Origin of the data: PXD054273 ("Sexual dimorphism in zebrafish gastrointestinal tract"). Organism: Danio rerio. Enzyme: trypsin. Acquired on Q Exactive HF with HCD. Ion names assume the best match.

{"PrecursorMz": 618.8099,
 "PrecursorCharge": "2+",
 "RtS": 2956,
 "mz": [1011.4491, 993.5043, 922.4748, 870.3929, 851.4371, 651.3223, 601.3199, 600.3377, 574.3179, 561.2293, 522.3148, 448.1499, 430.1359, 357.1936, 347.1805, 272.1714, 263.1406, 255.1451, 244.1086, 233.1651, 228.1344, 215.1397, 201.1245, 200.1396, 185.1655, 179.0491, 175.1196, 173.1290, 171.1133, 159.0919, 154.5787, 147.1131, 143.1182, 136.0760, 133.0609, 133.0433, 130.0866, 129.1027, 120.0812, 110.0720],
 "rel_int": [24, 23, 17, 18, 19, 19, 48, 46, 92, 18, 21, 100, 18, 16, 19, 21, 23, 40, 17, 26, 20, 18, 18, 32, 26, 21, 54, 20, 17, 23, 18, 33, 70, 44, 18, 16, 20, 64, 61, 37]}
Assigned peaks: y1 +R at 175.1196; y5 at 651.3223; y7 +TV at 851.4371; y8 +A at 922.4748; y9 +A at 993.5043; b2 +GW at 244.1086; Imm-F at 120.0812; Imm-W at 159.0919
Candidate peptides:
* GWAATVTFNNR: 0.99
Chemical formula: C55H81N17O16
Theoretical neutral mass: 1235.6047 Da
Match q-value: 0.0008
Source protein: Phosphoribosylformylglycinamidine synthase (pfas, Q5TZ72)
Neutral mass: 1235.605 Da
Order not fixed by the main ion series: G1-W2, T5-V6, T7-N10